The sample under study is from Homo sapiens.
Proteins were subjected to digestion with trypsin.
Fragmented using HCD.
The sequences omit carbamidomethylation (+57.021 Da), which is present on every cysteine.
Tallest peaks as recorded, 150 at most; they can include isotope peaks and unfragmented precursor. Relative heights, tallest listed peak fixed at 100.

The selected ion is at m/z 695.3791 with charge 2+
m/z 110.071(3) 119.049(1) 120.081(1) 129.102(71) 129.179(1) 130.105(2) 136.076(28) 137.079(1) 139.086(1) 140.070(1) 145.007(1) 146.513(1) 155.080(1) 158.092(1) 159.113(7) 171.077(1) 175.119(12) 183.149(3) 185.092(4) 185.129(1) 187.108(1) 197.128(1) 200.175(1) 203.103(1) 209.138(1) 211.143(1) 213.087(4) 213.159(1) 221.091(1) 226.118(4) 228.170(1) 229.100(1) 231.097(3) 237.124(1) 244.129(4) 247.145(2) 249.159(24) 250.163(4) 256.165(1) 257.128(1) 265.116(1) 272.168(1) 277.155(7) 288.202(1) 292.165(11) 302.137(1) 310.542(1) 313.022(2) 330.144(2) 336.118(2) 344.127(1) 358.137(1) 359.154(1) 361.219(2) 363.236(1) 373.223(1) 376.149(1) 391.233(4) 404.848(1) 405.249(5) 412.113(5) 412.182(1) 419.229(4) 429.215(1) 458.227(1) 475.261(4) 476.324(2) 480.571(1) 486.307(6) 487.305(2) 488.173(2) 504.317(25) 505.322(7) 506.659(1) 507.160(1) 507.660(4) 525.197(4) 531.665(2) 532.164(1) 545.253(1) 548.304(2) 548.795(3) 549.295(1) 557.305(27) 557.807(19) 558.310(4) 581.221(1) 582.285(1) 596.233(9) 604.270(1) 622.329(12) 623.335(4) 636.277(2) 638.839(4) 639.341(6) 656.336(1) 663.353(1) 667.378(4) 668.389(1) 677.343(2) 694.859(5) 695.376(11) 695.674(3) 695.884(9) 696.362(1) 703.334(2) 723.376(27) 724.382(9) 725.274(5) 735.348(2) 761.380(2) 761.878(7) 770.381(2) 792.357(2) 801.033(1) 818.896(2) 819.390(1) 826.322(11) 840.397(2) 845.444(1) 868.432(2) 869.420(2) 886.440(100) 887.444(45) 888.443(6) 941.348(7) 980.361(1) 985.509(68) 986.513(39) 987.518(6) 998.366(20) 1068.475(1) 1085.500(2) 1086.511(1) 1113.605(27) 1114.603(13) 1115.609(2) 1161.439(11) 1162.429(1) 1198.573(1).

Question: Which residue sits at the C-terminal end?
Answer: R (arginine).

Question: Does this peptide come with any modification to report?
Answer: Modifications to report: none.

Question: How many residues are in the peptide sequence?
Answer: The peptide has 11 residues.

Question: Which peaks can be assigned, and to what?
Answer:
175.119	y1
361.219	y3
475.261	y4
622.329	y5
723.376	y6
886.440	y7
985.509	y8
1113.605	y9
557.305	y9++
638.839	y10++
277.155	b2
405.249	b3
504.317	b4
667.378	b5
158.092	y1-NH3
868.432	y7-H2O
869.420	y7-NH3
548.304	y9-H2O++
548.795	y9-NH3++
486.307	b4-H2O
249.159	a2
476.324	a4
695.376	precursor++
159.113	internal SV-CO
187.108	internal SV
200.175	internal KV-CO
228.170	internal KV
237.124	internal YT-CO
265.116	internal YT
292.165	internal YK
391.233	internal YKV
120.081	immonium F
136.076	immonium Y
137.079	immonium Y isotope
250.163	a2 isotope
505.322	b4 isotope
549.295	y9-NH3++ isotope
557.807	y9++ isotope
558.310	y9++ 2nd isotope
623.335	y5 isotope
639.341	y10++ isotope
695.884	precursor++ isotope
724.382	y6 isotope
887.444	y7 isotope
888.443	y7 2nd isotope
986.513	y8 isotope
987.518	y8 2nd isotope
1114.603	y9 isotope
1115.609	y9 2nd isotope

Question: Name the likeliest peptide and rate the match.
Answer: LYKVYTFNSVR
Posterior probability: 99%

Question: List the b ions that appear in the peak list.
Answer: b2, b3, b4 and b5.

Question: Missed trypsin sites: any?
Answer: 1 missed, following K3.